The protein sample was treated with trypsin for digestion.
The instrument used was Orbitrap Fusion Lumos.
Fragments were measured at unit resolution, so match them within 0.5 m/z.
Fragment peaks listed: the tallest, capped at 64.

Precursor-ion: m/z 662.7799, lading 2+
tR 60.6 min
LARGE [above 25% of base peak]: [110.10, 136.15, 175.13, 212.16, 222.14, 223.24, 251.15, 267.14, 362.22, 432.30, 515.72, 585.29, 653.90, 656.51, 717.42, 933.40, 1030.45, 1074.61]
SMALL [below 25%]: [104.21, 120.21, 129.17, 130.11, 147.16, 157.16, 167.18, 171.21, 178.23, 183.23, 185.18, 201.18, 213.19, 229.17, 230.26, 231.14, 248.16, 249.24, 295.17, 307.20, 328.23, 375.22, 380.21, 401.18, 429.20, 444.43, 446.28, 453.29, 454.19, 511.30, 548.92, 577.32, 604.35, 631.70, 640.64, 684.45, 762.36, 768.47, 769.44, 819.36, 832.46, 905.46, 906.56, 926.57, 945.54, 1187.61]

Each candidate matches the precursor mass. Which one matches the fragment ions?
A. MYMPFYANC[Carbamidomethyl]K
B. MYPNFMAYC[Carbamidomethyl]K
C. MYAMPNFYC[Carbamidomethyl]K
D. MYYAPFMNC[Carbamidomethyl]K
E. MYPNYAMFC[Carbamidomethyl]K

E - MYPNYAMFC[Carbamidomethyl]K. Count the b and y ions that match: 6 for A, 7 for B, 5 for C, 5 for D and 11 for E.

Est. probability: 0.99
Peak assignments:
267.14: a2
1030.45: y8
136.15: imm(Y)
656.51: y5
515.72: y8++
933.40: y7
585.29: y4
653.90: prec-H2O++
819.36: y6
129.17: y1-H2O
454.19: y3
307.20: y2
120.21: imm(F)
147.16: y1
295.17: b2